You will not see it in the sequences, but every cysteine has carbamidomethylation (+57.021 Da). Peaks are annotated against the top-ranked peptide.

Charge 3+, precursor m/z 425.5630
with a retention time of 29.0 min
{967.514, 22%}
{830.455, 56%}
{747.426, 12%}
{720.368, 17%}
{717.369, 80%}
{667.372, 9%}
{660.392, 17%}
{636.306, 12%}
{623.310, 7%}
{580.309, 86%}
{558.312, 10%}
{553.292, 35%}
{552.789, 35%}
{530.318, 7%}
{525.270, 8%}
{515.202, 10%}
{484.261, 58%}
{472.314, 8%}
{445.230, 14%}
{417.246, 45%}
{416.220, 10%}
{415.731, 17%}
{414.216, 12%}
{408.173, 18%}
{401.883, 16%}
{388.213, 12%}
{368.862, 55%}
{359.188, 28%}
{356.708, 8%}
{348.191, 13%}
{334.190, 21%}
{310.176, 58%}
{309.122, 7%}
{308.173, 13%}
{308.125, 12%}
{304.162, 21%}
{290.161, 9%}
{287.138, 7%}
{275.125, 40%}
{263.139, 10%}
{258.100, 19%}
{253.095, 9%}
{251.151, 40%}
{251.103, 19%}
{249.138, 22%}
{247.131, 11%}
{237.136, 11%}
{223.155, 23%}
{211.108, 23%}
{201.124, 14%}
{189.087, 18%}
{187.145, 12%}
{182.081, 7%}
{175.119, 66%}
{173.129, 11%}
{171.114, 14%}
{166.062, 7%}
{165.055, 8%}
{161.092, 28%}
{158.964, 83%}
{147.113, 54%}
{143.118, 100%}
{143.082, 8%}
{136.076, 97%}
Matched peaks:
mz,ion
175.12,y1 +R
304.16,y2 +E
417.25,y3 +I
580.31,y4 +Y
717.37,y5 +H
359.19,y5 2+
830.46,y6 +L
415.73,y6 2+
967.51,y7 +H
484.26,y7 2+
552.79,y8 2+ +H
368.86,y8 3+
401.88,y9 3+ +V
171.11,b2 +AV
308.17,b3 +H
445.23,b4 +H
558.31,b5 +L
348.19,b6 2+ +H
287.14,y2-NH3
290.16,b3-H2O
143.12,a2
530.32,a5
223.16,internal HL-CO
237.14,internal VH
247.13,internal HH-CO
251.15,internal HL
275.13,internal HH
388.21,internal HHL
414.22,internal LHY
525.27,internal HHLH
136.08,imm. Y
553.29,y8 2+ 13C
Possible identities:
#1 AVHHLHYIER - high, 99%
Modifications: none; Chemical formula: C58H87N19O14; Theoretical neutral mass: 1273.6680 Da; Matched intensity: 65%; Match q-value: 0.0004; From protein: Small ribosomal subunit protein uS5m (MRPS5, P82675); Residues: 275-284; Species: Homo sapiens

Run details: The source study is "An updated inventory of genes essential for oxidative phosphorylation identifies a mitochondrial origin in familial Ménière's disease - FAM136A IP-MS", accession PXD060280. The sample under study is from Homo sapiens. Proteolysis was carried out with trypsin. MS/MS on Orbitrap Exploris 480, fragmentation by HCD.